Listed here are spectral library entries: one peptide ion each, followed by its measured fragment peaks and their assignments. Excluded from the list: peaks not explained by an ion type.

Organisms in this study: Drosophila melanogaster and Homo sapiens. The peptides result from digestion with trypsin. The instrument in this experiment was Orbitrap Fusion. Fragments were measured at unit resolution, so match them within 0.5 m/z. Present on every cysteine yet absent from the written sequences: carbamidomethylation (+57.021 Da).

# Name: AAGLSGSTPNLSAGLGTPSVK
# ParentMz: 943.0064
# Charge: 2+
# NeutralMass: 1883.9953
M/Z, abundance, assignment
1241.48, 0.53, y13 isotope
1240.51, 1.00, y13
1029.36, 0.19, y11
917.22, 0.29, y10 isotope
916.33, 0.62, y10
829.23, 0.47, y9
758.29, 0.35, y8
627.16, 0.26, b8-18
621.18, 0.20, y13(2+)
588.19, 0.51, y6
531.21, 0.16, y5
457.16, 0.20, b6
439.11, 0.27, b6-18
431.10, 0.20, y4 isotope
430.16, 0.98, y4
429.17, 0.15, a6
412.12, 0.19, y4-18
400.15, 0.27, b5
382.12, 0.21, b5-18
313.06, 0.24, b4
285.09, 0.52, a4
246.09, 0.18, y2
200.05, 0.55, b3
147.08, 0.16, y1
143.06, 0.18, b2
129.07, 0.23, y1-18
Confidence in the match: very high, 99%

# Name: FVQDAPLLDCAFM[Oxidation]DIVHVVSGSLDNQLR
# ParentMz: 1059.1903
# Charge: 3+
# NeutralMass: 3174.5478
M/Z, abundance, assignment
1308.27, 0.73, y23(2+)
1203.18, 0.26, y21(2+)
1187.53, 0.18, y11
1146.68, 0.98, y20(2+)
1088.52, 0.93, y10
1009.09, 0.20, y18(2+)
990.38, 0.27, y9 isotope
989.37, 0.53, y9
973.59, 0.26, y17(2+)
902.35, 0.21, y8
896.37, 0.20, y24(3+)
872.42, 0.41, y23(3+)
662.99, 0.18, y12(2+)
561.16, 0.46, b5
543.21, 0.18, b5-18
533.22, 0.36, a5
530.21, 0.56, y4
491.10, 0.17, b4 isotope
490.18, 0.61, b4
462.14, 0.34, a4
375.10, 0.32, b3
247.09, 0.38, b2
219.13, 1.00, a2
120.06, 0.63, F immonium
Confidence in the match: very high, 99%

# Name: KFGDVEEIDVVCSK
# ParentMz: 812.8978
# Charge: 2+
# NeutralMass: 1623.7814
M/Z, abundance, assignment
1349.42, 0.15, y12
1231.46, 0.18, b11
1178.39, 0.15, y10 isotope
1177.39, 0.21, y10
1133.34, 0.12, b10 isotope
1132.36, 0.29, b10
1079.29, 0.18, y9 isotope
1078.34, 0.40, y9
1034.36, 0.13, b9 isotope
1033.34, 0.38, b9
1016.34, 0.10, b9-17
949.26, 0.22, y8
918.33, 0.14, b8
820.25, 0.18, y7
803.96, 0.52, p-18(2+)
707.18, 0.37, y6
676.19, 0.11, b6
593.18, 0.11, y5 isotope
592.19, 0.36, y5
547.14, 0.18, b5
493.20, 0.44, y4
449.07, 0.12, b4 isotope
448.14, 0.33, b4
430.13, 0.10, b4-18
394.12, 0.78, y3
376.08, 0.10, y3-18
276.12, 0.19, b2
234.13, 0.39, y2
147.10, 0.19, y1
129.09, 1.00, y1-18
120.06, 0.11, F immonium
Confidence in the match: very high, 99%

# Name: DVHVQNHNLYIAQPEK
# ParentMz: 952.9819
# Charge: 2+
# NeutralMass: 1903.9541
M/Z, abundance, assignment
880.38, 0.69, b15(2+)
610.93, 0.26, b10(2+)
579.16, 0.20, b5
572.22, 0.19, y5
374.24, 0.19, y3 isotope
373.14, 1.00, y3
352.12, 0.60, b3
147.08, 0.26, y1
129.10, 0.33, y1-18
Confidence in the match: very high, 98%